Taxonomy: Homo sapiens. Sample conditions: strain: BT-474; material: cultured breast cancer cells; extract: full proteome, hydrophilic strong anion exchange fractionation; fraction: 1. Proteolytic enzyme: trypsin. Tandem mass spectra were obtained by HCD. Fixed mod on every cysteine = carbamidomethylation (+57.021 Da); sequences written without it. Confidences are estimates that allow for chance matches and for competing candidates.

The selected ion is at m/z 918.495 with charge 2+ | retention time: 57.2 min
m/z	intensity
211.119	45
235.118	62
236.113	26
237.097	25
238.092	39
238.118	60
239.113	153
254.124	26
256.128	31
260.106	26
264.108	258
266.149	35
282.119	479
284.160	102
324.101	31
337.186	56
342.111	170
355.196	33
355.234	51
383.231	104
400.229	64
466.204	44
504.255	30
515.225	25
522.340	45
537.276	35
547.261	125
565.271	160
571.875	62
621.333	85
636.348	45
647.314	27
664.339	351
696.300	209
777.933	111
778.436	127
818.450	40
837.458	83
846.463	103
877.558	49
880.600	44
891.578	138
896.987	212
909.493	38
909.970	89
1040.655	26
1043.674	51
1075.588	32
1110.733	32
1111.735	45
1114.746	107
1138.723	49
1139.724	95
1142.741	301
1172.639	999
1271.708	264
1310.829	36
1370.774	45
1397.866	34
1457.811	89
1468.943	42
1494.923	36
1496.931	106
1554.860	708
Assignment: (+43.01)-THPSVVPGSIAFSLPQR (99%)
Elemental formula: C82H130N24O24
Monoisotopic mass: 1834.9690 Da
Matched intensity: 64%
Source protein: Vesicle-fusing ATPase (NSF, P46459)
Taxon: Homo sapiens
Neutral mass: 1834.975 Da
What each peak is: [(400.229, "y3"), (818.450, "y7"), (1075.588, "y10"), (1172.639, "y11"), (1271.708, "y12"), (1370.774, "y13"), (1457.811, "y14"), (1554.860, "y15"), (777.933, "y15 2+"), (846.463, "y16 2+"), (282.119, "b2"), (466.204, "b4"), (565.271, "b5"), (664.339, "b6"), (837.458, "y16-H2O 2+"), (264.108, "b2-H2O"), (547.261, "b5-H2O"), (254.124, "a2"), (537.276, "a5"), (636.348, "a6"), (909.970, "prec-NH3 2+"), (235.118, "int(HP)"), (266.149, "int(PSV-H2O)"), (284.160, "int(PSV)"), (355.196, "int(PGSI)"), (383.231, "int(PSVV)"), (778.436, "y15 2+ isotope")]